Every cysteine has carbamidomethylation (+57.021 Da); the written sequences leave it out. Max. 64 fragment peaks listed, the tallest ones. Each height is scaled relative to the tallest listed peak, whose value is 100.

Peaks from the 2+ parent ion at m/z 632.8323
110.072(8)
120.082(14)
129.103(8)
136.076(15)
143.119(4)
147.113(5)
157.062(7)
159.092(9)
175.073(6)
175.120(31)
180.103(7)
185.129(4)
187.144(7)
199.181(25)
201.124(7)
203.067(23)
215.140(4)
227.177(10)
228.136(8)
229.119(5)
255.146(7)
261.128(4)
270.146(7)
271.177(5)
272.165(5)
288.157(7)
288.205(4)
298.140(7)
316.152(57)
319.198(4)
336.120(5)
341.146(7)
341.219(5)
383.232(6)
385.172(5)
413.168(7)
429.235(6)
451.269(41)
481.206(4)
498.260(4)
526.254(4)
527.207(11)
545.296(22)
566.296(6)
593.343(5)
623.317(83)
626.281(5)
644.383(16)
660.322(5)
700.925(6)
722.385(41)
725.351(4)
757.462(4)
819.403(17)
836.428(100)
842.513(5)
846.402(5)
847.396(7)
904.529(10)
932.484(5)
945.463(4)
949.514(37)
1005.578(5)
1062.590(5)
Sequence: SDLLNVGDYIR
Est. probability: 99%
Runners-up: none
Precursor mass error: +3.3 ppm
Backbone bonds with an ion: 9 of 10
Order not shown by the fragments: S1-D2
Identified fragments: Imm-Y (136.076) | a2 (175.073) | y1 (175.120) | internal LL-CO (199.181) | internal DL-CO (201.124) | b2 (203.067) | internal LL (227.177) | internal LN (228.136) | internal DL (229.119) | y2-NH3 (271.177) | a3 (288.157) | y2 (288.205) | b3-H2O (298.140) | b3 (316.152) | internal GDY (336.120) | internal LLN (341.219) | b4 (429.235) | y3 (451.269) | b5-NH3 (526.254) | y4 (566.296) | y5 (623.317) | y6 (722.385) | y7-NH3 (819.403) | y7 (836.428) | y8-NH3 (932.484) | y8 (949.514) | y9 (1062.590)

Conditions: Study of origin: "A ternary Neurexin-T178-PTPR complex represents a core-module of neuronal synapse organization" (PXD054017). Organisms in this study: Mus musculus and Rattus norvegicus. The proteins had been digested by trypsin. These are HCD spectra.